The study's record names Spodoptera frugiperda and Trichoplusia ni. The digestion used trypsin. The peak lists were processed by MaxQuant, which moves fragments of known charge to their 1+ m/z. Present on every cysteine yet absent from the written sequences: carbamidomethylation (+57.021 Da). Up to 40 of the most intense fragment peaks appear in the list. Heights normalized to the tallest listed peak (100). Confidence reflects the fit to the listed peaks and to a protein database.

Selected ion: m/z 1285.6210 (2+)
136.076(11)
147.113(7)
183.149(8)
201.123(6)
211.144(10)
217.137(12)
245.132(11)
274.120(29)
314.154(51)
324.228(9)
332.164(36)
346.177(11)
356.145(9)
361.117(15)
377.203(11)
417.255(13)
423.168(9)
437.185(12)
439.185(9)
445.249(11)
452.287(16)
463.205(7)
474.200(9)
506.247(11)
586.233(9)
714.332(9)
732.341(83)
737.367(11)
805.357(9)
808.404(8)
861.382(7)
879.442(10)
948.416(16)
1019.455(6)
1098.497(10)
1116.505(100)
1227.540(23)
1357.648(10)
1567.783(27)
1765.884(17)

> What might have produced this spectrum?
LSMIMNDPTPLLQPASEPEETEK
How sure: high, 99%

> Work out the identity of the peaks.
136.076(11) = n/a
147.113(7) = y1
183.149(8) = int. PL-CO
201.123(6) = b2
211.144(10) = int. PL
217.137(12) = int. MI-CO
245.132(11) = int. MI
274.120(29) = n/a
314.154(51) = b3-H2O
324.228(9) = int. PLL
332.164(36) = b3
346.177(11) = n/a
356.145(9) = int. EPE
361.117(15) = int. MND
377.203(11) = y3
417.255(13) = a4
423.168(9) = n/a
437.185(12) = n/a
439.185(9) = n/a
445.249(11) = b4
452.287(16) = int. PLLQ
463.205(7) = int. SMIM
474.200(9) = int. IMND
506.247(11) = y4
586.233(9) = int. PEETE
714.332(9) = y6-H2O
732.341(83) = y6
737.367(11) = n/a
805.357(9) = b7
808.404(8) = n/a
861.382(7) = y7
879.442(10) = n/a
948.416(16) = y8
1019.455(6) = y9
1098.497(10) = y10-H2O
1116.505(100) = y10
1227.540(23) = y11-NH3
1357.648(10) = y12
1567.783(27) = y14
1765.884(17) = y16

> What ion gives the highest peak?
m/z 1116.505, ion y10, the last 10 residues (PASEPEETEK), charge 1+.

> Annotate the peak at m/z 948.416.
The signal at m/z 948.416 is annotated y8: the last 8 residues (SEPEETEK), charge 1+.